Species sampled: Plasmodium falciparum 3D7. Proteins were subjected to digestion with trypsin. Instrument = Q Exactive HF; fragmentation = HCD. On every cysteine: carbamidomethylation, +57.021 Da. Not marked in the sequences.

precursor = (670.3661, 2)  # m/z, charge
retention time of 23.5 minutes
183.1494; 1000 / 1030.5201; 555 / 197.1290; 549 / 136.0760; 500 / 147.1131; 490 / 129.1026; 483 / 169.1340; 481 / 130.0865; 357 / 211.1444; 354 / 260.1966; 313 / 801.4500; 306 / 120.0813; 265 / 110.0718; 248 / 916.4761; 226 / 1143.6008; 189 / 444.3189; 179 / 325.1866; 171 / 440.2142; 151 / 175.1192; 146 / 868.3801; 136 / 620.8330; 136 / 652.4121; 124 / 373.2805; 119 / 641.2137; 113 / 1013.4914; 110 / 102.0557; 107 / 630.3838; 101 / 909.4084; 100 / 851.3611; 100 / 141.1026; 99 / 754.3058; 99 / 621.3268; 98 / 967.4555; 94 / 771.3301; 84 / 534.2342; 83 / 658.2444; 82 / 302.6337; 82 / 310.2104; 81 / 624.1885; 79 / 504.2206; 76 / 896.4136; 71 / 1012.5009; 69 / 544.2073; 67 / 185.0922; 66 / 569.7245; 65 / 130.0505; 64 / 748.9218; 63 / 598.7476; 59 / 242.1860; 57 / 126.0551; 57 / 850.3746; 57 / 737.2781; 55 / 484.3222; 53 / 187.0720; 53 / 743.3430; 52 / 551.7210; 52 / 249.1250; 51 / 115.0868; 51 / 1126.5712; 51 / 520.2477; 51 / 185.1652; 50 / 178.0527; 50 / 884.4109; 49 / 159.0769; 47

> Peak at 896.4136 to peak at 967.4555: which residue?
Gap of 71.0419 observed, consistent with residue mass 71.0371 for alanine (A).

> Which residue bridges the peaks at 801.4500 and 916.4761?
The gap equals 115.0261 and corresponds to aspartate (D), which has a residue mass of 115.0269.

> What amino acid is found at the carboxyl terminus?
Lysine (K)

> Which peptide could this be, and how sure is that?
VPINDGNGEAILK 99%

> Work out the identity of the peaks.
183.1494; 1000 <internal-PI-CO> / 1030.5201; 555 <y10> / 197.1290; 549 <b2> / 136.0760; 500 <none> / 147.1131; 490 <y1> / 129.1026; 483 <y1-H2O> / 169.1340; 481 <a2> / 130.0865; 357 <y1-NH3> / 211.1444; 354 <internal-PI> / 260.1966; 313 <y2> / 801.4500; 306 <y8> / 120.0813; 265 <none> / 110.0718; 248 <none> / 916.4761; 226 <y9> / 1143.6008; 189 <y11> / 444.3189; 179 <y4> / 325.1866; 171 <internal-PIN> / 440.2142; 151 <internal-PIND> / 175.1192; 146 <none> / 868.3801; 136 <none> / 620.8330; 136 <y12²⁺> / 652.4121; 124 <none> / 373.2805; 119 <y3> / 641.2137; 113 <none> / 1013.4914; 110 <y10-NH3> / 102.0557; 107 <imm(E)> / 630.3838; 101 <y6> / 909.4084; 100 <none> / 851.3611; 100 <none> / 141.1026; 99 <none> / 754.3058; 99 <none> / 621.3268; 98 <none> / 967.4555; 94 <b10> / 771.3301; 84 <none> / 534.2342; 83 <none> / 658.2444; 82 <none> / 302.6337; 82 <none> / 310.2104; 81 <b3> / 624.1885; 79 <none> / 504.2206; 76 <none> / 896.4136; 71 <b9> / 1012.5009; 69 <y10-H2O> / 544.2073; 67 <none> / 185.0922; 66 <none> / 569.7245; 65 <none> / 130.0505; 64 <none> / 748.9218; 63 <none> / 598.7476; 59 <none> / 242.1860; 57 <y2-H2O> / 126.0551; 57 <none> / 850.3746; 57 <none> / 737.2781; 55 <none> / 484.3222; 53 <none> / 187.0720; 53 <internal-GE> / 743.3430; 52 <none> / 551.7210; 52 <none> / 249.1250; 51 <none> / 115.0868; 51 <none> / 1126.5712; 51 <y11-NH3> / 520.2477; 51 <none> / 185.1652; 50 <none> / 178.0527; 50 <none> / 884.4109; 49 <none> / 159.0769; 47 <internal-GE-CO>

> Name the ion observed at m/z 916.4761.
Peak at m/z 916.4761, assigned y9: the last 9 residues (DGNGEAILK), charge 1+.

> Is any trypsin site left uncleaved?
None present.

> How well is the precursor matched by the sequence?
A theoretical m/z of 670.3644 puts the error at +2.5 ppm.